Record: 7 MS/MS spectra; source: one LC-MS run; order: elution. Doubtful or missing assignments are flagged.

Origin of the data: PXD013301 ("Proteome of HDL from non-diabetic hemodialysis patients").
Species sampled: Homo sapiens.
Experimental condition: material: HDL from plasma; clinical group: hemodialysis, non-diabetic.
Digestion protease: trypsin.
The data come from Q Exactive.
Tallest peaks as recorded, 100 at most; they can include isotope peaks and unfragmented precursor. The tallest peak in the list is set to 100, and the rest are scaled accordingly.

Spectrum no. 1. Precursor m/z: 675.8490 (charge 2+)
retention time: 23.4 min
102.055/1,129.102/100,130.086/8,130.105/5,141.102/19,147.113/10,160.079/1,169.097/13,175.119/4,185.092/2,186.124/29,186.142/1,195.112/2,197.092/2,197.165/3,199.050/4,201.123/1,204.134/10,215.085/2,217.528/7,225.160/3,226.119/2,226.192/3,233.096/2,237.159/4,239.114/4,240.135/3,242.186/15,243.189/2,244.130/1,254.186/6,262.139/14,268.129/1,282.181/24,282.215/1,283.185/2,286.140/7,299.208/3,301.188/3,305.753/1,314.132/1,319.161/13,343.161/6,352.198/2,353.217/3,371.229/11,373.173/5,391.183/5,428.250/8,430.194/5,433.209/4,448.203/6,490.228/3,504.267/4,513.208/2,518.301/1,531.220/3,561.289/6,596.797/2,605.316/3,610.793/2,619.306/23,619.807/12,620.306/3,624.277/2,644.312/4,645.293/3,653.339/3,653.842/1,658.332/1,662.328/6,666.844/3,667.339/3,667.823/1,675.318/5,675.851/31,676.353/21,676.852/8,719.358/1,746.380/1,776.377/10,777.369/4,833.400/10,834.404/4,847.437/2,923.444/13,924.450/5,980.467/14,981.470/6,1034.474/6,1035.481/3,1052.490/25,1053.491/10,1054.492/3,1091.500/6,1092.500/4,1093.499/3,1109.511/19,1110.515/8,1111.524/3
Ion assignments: none made
First choice: unknown
Precursor neutral mass: 1349.683 Da

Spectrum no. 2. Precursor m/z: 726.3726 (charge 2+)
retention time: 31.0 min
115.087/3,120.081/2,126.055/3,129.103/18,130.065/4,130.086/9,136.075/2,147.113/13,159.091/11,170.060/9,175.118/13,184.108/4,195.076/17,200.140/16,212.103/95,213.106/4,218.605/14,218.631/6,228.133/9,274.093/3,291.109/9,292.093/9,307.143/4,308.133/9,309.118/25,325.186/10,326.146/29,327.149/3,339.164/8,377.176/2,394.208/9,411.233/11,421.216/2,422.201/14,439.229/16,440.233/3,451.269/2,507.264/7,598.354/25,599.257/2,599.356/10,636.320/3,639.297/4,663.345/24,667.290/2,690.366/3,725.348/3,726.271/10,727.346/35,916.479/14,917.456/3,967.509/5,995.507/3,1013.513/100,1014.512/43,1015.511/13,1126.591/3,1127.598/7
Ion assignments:
mz,ion
129.103,y1-H2O
130.086,y1-NH3
147.113,y1
184.108,a2
195.076,b2-NH3
200.140,int(NL-CO)
212.103,b2
213.106,b2+i
228.133,int(NL)
308.133,b3-H2O
309.118,b3-NH3
325.186,int(PNL)
326.146,b3
327.149,b3+i
411.233,a4
421.216,b4-H2O
422.201,b4-NH3
439.229,b4
440.233,b4+i
507.264,y9²⁺
639.297,int(PPETVD)
690.366,y6
995.507,y9-H2O
1013.513,y9
1014.512,y9+i
1015.511,y9+2i
1126.591,y10
First choice: NPNLPPETVDS(fo)LK (prob. 0.45); or NPNLPPET(fo)VDSLK (prob. 0.40)
Positional isomers that this scan does not fully resolve.
Organism: Homo sapiens
Precursor neutral mass: 1450.731 Da

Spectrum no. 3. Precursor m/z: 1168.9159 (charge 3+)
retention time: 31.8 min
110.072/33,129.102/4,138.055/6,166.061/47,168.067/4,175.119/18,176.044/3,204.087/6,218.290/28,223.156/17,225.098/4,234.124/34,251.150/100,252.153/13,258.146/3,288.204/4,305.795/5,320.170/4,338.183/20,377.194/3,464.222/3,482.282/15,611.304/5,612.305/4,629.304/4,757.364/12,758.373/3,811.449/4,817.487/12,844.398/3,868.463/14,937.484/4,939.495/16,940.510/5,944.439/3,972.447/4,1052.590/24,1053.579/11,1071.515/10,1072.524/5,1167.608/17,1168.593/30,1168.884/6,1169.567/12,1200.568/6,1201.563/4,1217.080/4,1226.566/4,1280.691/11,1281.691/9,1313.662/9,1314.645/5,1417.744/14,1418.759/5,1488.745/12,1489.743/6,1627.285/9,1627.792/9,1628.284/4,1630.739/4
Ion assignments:
mz,ion
110.072,immonium H
175.119,y1
223.156,a2
225.098,int(HS)
251.150,b2
252.153,b2+i
258.146,int(EK)
288.204,y2
320.170,b3-H2O
338.183,b3
377.194,b4-H2O
464.222,b5-H2O
482.282,y4
611.304,b6-H2O
612.305,b6-H2O+i
629.304,b6
757.364,b7
758.373,b7+i
811.449,y7
844.398,b8
868.463,y8
937.484,y17²⁺
939.495,y9
944.439,b17²⁺
972.447,b9
1052.590,y10
1071.515,b10
1072.524,b10+i
1200.568,b11
1201.563,b11+i
1217.080,y22²⁺
1226.566,b22²⁺
1280.691,y12
1281.691,y12+i
1313.662,b12
1417.744,y13
1418.759,y13+i
1627.285,y30²⁺
1627.792,y30²⁺+i
1628.284,y30²⁺+2i
1630.739,b15
First choice: IHSGSFQSQVELSN(deam)DQEKAHLDIAGSLEGHLR isolated at M+1 (prob. 0.80); or IHSGSFQSQVELSNDQEKAHLDIAGSLEGHLR isolated at M+2 (prob. 0.05)
Either deamidation, or the instrument picked a heavier isotope.
Organism: Homo sapiens
Precursor neutral mass: 3503.726 Da (M+1 peak)

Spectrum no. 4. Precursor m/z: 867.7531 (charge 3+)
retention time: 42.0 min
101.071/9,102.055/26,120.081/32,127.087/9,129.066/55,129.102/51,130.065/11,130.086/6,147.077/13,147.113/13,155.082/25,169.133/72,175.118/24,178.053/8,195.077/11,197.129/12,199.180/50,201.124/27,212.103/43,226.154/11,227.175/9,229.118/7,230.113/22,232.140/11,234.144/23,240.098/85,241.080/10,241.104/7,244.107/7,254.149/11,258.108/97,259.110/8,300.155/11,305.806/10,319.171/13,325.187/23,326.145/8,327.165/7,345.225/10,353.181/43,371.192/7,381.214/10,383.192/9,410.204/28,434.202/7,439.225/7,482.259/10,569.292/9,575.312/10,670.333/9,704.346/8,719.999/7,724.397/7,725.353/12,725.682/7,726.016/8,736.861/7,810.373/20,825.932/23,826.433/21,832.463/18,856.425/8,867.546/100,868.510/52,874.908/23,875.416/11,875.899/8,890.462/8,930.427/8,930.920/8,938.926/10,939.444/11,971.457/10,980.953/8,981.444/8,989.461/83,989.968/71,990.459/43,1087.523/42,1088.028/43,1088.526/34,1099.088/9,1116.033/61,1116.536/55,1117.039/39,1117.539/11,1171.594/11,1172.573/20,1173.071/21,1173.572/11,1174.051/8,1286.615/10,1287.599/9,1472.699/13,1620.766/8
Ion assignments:
mz,ion
101.071,immonium Q
102.055,a1
120.081,immonium F
127.087,int(GP-CO)
155.082,int(GP)
169.133,int(PV-CO)
175.118,y1
197.129,int(PV)
201.124,int(VT)
230.113,a2
240.098,b2-H2O
241.080,b2-NH3
241.104,b2-H2O+i
254.149,int(GPV)
258.108,b2
259.110,b2+i
300.155,int(EGL)
345.225,y3
353.181,b3-H2O
371.192,b3
410.204,b4-H2O
575.312,y5
874.908,y14²⁺
875.416,y14²⁺+i
930.427,y15-NH3²⁺
930.920,y15-NH3²⁺+i
980.953,y16-NH3²⁺
989.461,y16²⁺
989.968,y16²⁺+i
1087.523,y18²⁺
1088.028,y18²⁺+i
1088.526,y18²⁺+2i
1116.033,y19²⁺
1116.536,y19²⁺+i
1117.039,y19²⁺+2i
1117.539,y19²⁺+3i
1171.594,y10
1172.573,y20²⁺
1173.071,y20²⁺+i
1173.572,y20²⁺+2i
1286.615,y11
1472.699,y12
First choice: EQLGPVTQEFWDN(-nh3)LEKETEGLR (prob. 0.70)
Precursor neutral mass: 2600.237 Da

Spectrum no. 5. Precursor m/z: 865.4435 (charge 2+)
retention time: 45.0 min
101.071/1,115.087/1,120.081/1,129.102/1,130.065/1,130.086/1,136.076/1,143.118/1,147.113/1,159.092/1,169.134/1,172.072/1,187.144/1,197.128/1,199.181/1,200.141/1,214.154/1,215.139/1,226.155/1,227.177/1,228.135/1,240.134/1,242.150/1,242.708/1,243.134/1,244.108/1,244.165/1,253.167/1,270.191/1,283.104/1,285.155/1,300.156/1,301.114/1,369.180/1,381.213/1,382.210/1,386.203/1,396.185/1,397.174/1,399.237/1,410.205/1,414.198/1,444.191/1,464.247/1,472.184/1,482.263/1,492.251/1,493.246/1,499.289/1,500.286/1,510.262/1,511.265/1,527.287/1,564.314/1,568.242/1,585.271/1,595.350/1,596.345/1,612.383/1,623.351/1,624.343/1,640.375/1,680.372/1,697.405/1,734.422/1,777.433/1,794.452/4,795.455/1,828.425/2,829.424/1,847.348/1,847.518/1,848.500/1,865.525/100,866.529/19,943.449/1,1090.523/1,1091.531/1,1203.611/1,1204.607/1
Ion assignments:
mz,ion
120.081,immonium F
129.102,y1-H2O
130.086,y1-NH3
136.076,immonium Y
147.113,y1
215.139,a2
226.155,y2-H2O
243.134,b2
244.165,y2
283.104,int(EGN-H2O)
285.155,int(GNL)
300.156,b3
301.114,int(EGN)
386.203,a4
396.185,b4-H2O
397.174,b4-NH3
414.198,b4
472.184,int(PN(-nh3)NY)
499.289,a5
527.287,b5
585.271,int(PN(-nh3)NYL)
828.425,y7
829.424,y7+i
943.449,y8
1090.523,y9
1091.531,y9+i
1203.611,y10
1204.607,y10+i
First choice: IEGNLIFDPN(-nh3)NYLPK (prob. 0.35); or IEGNLIFDPNN(-nh3)YLPK (prob. 0.35)
Positional isomers that this scan does not fully resolve.
Precursor neutral mass: 1728.872 Da

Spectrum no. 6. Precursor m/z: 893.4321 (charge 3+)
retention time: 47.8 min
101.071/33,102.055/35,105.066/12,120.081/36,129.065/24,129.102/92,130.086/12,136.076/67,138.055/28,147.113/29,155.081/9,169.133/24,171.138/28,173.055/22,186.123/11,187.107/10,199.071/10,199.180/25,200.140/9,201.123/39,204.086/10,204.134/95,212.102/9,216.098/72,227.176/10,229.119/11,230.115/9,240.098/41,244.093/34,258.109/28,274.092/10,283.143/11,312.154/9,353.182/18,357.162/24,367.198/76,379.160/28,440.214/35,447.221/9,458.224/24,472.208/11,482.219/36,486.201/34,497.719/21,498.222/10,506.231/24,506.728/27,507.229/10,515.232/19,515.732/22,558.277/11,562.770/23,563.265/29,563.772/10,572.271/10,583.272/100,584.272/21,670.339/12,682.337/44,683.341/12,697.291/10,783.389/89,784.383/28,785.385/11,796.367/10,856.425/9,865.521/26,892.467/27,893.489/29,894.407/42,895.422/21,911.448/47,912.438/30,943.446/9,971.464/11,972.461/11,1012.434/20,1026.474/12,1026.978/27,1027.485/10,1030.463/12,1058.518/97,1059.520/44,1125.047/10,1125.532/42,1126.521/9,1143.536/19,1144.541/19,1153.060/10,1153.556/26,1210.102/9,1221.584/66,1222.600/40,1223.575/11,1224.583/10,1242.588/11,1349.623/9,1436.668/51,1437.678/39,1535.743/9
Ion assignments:
mz,ion
101.071,immonium Q
102.055,a1
120.081,immonium F
129.102,y1-H2O
130.086,y1-NH3
136.076,immonium Y
147.113,y1
186.123,y2-H2O
187.107,y2-NH3
200.140,int(AK)
201.123,int(SL)
204.134,y2
212.102,int(QT-H2O)
216.098,int(SQ)
229.119,int(VE)
230.115,int(QT)
312.154,b3-NH3
357.162,int(PC(cam)V)
367.198,y3
379.160,int(SQY)
440.214,b4-H2O
447.221,y8-H2O²⁺
458.224,b4
472.208,b8²⁺
482.219,y4
486.201,int(EPC(cam)V)
506.728,b9-H2O²⁺
507.229,b9-H2O²⁺+i
515.232,int(KEPC(cam))
515.732,b9²⁺
563.265,b10-H2O²⁺
563.772,b10-H2O²⁺+i
572.271,b10²⁺
583.272,y5
584.272,y5+i
682.337,y6
683.341,y6+i
697.291,b6-H2O
783.389,y7
796.367,b7-H2O
911.448,y8
1012.434,b9-H2O
1058.518,y9
1059.520,y9+i
1125.532,b10-H2O
1143.536,b10
1144.541,b10+i
1221.584,y10
1349.623,y11
1436.668,y12
1437.678,y12+i
1535.743,y13
First choice: Q(deam)AKEPC(cam)VESLVSQYFQTVTDYGK (prob. 0.75)
Precursor neutral mass: 2677.274 Da

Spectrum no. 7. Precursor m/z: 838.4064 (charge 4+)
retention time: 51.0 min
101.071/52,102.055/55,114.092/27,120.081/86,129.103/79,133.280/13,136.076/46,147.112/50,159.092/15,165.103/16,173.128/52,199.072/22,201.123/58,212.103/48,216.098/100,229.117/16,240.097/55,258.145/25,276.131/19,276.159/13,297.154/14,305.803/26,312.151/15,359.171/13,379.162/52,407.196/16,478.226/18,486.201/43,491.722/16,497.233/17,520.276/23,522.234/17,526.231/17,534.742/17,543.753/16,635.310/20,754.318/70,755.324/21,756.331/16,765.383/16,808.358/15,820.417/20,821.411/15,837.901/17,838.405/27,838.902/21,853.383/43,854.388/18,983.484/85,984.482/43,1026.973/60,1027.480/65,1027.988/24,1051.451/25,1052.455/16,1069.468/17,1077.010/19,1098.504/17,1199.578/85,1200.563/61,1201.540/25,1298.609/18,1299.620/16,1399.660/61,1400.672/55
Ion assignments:
mz,ion
101.071,a1
102.055,immonium E
120.081,immonium F
129.103,y1-H2O
136.076,immonium Y
147.112,y1
173.128,int(SL-CO)
201.123,int(SL)
216.098,int(SQ)
229.117,int(VE)
258.145,y2-H2O
276.159,y2
297.154,b5-H2O²⁺
379.162,int(SQY)
407.196,y3
478.226,int(VSQY)
486.201,int(EPC(cam)V)
491.722,b8-NH3²⁺
497.233,b4-NH3
520.276,y4
526.231,int(SQYF)
534.742,b9-H2O²⁺
543.753,b9²⁺
635.310,y5
754.318,b6-NH3
755.324,b6-NH3+i
756.331,b6-NH3+2i
820.417,y7
838.405,parent⁴⁺
853.383,b7-NH3
854.388,b7-NH3+i
983.484,y8
984.482,y8+i
1026.973,b17²⁺
1027.480,b17²⁺+i
1027.988,b17²⁺+2i
1069.468,b9-NH3
1098.504,y9
1199.578,b10
1298.609,y11
1299.620,y11+i
1399.660,y12
1400.672,y12+i
First choice: QAK(cam)EPC(cam)VESLVSQYFQTVTDYGKDLMEK (prob. 0.15); or QAKE(cam)PC(cam)VESLVSQYFQTVTDYGKDLMEK (prob. 0.10); or (cam)-QAKEPC(cam)VESLVSQYFQTVTDYGKDLMEK (prob. 0.10)
Positional isomers that this scan does not fully resolve.
Precursor neutral mass: 3349.596 Da